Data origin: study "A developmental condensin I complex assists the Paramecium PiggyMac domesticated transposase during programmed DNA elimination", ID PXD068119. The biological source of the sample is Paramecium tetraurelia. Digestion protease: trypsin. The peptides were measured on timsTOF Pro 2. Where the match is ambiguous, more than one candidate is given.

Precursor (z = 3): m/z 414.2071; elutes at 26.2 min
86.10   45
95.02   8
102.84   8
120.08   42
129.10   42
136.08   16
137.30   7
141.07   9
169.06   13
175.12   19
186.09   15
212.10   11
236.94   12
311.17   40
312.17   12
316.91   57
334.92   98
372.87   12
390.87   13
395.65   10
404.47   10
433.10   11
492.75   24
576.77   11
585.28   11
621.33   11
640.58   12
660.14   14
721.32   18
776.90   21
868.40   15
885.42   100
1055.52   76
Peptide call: ANAVFDEYRR [firm]
PTMs: none
Error: -0.1 ppm
Share of listed intensity explained: 45%
Cleavages seen: 6 of 9
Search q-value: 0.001
Residues whose order the peaks leave open: F5-D6, E7-R9
Explained peaks:
- 175.12: y1+
- 312.17: y4++
- 885.42: y6+
- 492.75: y7++
- 1055.52: y8+
- 585.28: y9++
- 186.09: b2+
- 721.32: y5-NH3+
- 868.40: y6-NH3+
- 576.77: y9-NH3++
- 169.06: b2-NH3+
- 120.08: imm. F
- 136.08: imm. Y